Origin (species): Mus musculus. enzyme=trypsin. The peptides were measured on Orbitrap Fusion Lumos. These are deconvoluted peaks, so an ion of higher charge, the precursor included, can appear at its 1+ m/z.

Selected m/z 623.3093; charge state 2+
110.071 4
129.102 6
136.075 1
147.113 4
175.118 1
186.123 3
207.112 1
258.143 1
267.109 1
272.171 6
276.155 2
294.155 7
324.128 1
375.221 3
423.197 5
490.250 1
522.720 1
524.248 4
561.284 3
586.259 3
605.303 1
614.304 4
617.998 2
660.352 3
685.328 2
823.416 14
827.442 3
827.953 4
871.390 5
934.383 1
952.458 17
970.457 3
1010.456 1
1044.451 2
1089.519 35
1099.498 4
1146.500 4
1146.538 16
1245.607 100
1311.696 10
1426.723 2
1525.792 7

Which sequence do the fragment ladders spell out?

The precursor m/z of 623.3093 at charge 2+ translates to a neutral mass of 1244.604 Da.

The y ions, taken from the C-terminus, build up from water plus a proton (19.018):
y1 147.113: +128.095 = K
y2 276.155: +129.042 = E
y3 375.221: +99.066 = V
y4 490.250: +115.029 = D
y5 561.284: +71.034 = A
y6 660.352: +99.068 = V
y7 823.416: +163.064 = Y
y8 952.458: +129.042 = E
y9 1089.519: +137.061 = H
y10 1146.538: +57.019 = G
From the last y ion to the whole peptide (MH+): 99.07 = V

Stepping through the b ions from the N-terminus, beginning from a proton (1.007):
b(n) 294.155: +293.148 = tentatively H + R, order unknown
b(n) 423.197: +129.042 = E
b(n) 586.259: +163.062 = Y
b(n) 685.328: +99.069 = V
b(n) 871.390: +186.062 = tentatively W, or A + D, or E + G, order unknown
b(n) 970.457: +99.067 = V
b(n) 1099.498: +129.041 = E
Difference between MH+ less water and the last b ion: 128.10 = K

The sequence assigned to this spectrum is VGHEYVADVEK, and its computed mass is 1244.604 Da.

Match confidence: 99%
Marked peaks: 147.113 = y1, 276.155 = y2, 375.221 = y3, 490.250 = y4, 561.284 = y5, 660.352 = y6, 823.416 = y7, 952.458 = y8, 1089.519 = y9, 1146.538 = y10, 294.155 = b3, 423.197 = b4, 586.259 = b5, 685.328 = b6, 871.390 = b8, 970.457 = b9, 1099.498 = b10, 258.143 = y2-H2O, 129.102 = a2, 614.304 = prec-H2O^2, 1245.607 = prec, 267.109 = int. HE, 324.128 = int. GHE, 110.071 = imm. H, 136.075 = imm. Y